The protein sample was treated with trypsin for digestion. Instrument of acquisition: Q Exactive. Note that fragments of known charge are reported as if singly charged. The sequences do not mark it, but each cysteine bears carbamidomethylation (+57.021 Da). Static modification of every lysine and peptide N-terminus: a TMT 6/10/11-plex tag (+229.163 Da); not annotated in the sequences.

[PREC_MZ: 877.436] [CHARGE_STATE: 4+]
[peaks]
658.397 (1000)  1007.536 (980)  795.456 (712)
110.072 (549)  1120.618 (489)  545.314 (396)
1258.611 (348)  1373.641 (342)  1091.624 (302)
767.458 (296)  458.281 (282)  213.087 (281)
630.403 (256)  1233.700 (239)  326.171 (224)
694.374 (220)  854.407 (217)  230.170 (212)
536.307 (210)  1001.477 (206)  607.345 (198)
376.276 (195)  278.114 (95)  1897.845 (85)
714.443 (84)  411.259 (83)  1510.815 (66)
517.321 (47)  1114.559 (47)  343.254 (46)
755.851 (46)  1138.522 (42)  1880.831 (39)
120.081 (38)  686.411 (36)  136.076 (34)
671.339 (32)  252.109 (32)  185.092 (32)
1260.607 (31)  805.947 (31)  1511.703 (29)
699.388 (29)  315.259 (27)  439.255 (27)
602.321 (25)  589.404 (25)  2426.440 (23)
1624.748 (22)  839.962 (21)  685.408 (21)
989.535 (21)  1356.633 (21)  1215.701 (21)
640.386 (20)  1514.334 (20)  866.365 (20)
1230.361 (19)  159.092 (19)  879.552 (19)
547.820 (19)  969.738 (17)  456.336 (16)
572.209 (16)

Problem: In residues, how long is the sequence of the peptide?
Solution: Residue count: 26.

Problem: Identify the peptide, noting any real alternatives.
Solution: LDSLHPDLIYNVSWNHN(deam)GSLFCSACK
ID confidence: 99%

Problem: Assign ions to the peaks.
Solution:
110.07,immonium H
120.08,immonium F
136.08,immonium Y
159.09,immonium W
185.09,int PD-CO
213.09,int PD
230.17,tag ion
252.11,int NH
278.11,int YN
315.26,a1
326.17,int PDL
343.25,b1
376.28,y1
439.26,int PDLI
458.28,b2
517.32,a3
536.31,y2
545.31,b3
602.32,int PDLIY
607.35,y3
630.40,a4
640.39,b4-H2O
658.40,b4
694.37,y4
755.85,y11++
767.46,a5
795.46,b5
839.96,b13-H2O++
854.41,y5
989.54,b7-H2O
1001.48,y6
1007.54,b7
1114.56,y7
1120.62,b8
1215.70,b9-H2O
1233.70,b9
1258.61,y9
1356.63,y21++
1373.64,y10
1510.82,b11
1624.75,y12
1880.83,y14-NH3
1897.85,y14

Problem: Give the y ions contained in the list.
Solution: y1, y2, y3, y4, y5, y6, y7, y9, y10, y11, y12, y14 and y21.

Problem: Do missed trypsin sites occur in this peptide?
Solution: Zero.